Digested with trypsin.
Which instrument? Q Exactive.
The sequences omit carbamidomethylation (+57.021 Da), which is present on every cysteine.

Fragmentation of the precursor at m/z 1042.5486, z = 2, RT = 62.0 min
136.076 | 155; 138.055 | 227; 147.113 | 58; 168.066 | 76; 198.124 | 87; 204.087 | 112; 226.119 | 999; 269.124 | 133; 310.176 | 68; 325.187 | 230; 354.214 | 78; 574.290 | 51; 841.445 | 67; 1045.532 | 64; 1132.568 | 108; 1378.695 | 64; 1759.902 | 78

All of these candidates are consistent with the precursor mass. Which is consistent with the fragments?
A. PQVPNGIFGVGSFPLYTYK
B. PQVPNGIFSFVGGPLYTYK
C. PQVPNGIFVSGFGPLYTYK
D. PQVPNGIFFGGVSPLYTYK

Candidate C. Ion matches (b and y): 7 for A, 8 for B, 10 for C and 7 for D.

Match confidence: 0.99
Annotation:
| m/z | ion |
|---|---|
| 136.076 | immonium Y |
| 147.113 | y1 |
| 198.124 | a2 |
| 226.119 | b2 |
| 269.124 | int PNG |
| 310.176 | y2 |
| 325.187 | b3 |
| 574.290 | y4 |
| 841.445 | y7 |
| 1045.532 | y9 |
| 1132.568 | y10 |
| 1378.695 | y12 |
| 1759.902 | y16 |